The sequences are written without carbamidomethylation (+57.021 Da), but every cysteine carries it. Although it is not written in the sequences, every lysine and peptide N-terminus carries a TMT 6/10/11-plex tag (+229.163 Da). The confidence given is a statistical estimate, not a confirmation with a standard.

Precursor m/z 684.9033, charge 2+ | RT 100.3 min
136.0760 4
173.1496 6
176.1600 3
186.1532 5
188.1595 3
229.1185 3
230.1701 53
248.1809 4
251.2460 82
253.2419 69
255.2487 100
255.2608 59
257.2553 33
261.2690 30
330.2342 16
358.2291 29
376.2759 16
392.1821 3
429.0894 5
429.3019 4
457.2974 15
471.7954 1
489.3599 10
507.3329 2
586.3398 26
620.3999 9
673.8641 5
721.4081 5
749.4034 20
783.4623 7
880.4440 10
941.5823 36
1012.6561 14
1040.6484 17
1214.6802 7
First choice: QVEYMIK
How sure: 99%
Chemical formula: C57[13C]8H107N11[15N]2O16S; Precursor error: +2.3 ppm; Backbone bonds with an ion: 6 of 6; Precursor neutral mass: 1367.792 Da; Stretches of unproven order: none
What each peak is:
mz,ion
376.2759,y1
489.3599,y2
620.3999,y3
783.4623,y4
358.2291,b1
457.2974,b2
586.3398,b3
749.4034,b4
880.4440,b5
330.2342,a1
429.3019,a2
721.4081,a4
392.1821,int. VEY
136.0760,imm(Y)
230.1701,tag ion

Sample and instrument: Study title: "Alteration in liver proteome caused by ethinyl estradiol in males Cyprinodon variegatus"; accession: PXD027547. The sample comes from Cyprinodon variegatus. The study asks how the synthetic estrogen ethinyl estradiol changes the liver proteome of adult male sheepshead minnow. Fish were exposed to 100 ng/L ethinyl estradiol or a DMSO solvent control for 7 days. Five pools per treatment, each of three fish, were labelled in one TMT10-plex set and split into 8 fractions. The sample: run type: fraction series; material: liver; sex: male; TMT mix: 5 ethinyl estradiol 100 ng/L pools and 5 solvent control (DMSO) pools; time: 7 days exposure. Cleaved with trypsin. The experiment used LTQ Orbitrap Elite as its mass spectrometer.